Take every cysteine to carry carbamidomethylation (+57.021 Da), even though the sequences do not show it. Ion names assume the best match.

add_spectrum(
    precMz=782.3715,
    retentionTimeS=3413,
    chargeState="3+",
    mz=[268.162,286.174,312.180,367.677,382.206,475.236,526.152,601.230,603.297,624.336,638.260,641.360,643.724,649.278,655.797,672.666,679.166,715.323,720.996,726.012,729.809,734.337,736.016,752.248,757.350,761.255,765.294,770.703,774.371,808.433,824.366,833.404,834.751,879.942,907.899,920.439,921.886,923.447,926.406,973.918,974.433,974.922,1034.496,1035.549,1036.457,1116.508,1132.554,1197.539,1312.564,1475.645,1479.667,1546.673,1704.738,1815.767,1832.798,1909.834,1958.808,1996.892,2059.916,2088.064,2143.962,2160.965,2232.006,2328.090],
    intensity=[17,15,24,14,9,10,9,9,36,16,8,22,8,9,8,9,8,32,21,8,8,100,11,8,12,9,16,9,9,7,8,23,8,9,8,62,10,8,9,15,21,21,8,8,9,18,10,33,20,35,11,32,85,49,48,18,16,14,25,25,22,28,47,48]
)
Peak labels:
- b(3)-H2O, 268.162
- b(3), 286.174
- y(2), 312.180
- y(5)++, 367.677
- y(3), 475.236
- y(4), 603.297
- b(6)-NH3, 624.336
- b(6), 641.360
- y(18)+++, 720.996
- y(11)-NH3++, 729.809
- y(5), 734.337
- y(13)++, 824.366
- y(6), 833.404
- y(15)-H2O++, 907.899
- y(7), 920.439
- y(16)++, 973.918
- y(8), 1034.496
- y(19)++, 1116.508
- y(9), 1197.539
- y(10), 1312.564
- y(11), 1475.645
- y(12), 1546.673
- y(14), 1704.738
- y(15)-NH3, 1815.767
- y(15), 1832.798
- y(17), 2059.916
- y(18)-NH3, 2143.962
- y(18), 2160.965
- y(19), 2232.006
Proposed peptides:
  IATLNQGTAYDYNSVMQYHR, probability 99%
Modifications: none | Precursor error: +0.9 ppm | Share of listed intensity explained: 66% | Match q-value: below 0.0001

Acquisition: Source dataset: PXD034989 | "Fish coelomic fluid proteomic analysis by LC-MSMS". The digesting enzyme was trypsin. What were the spectra measured on? timsTOF Pro.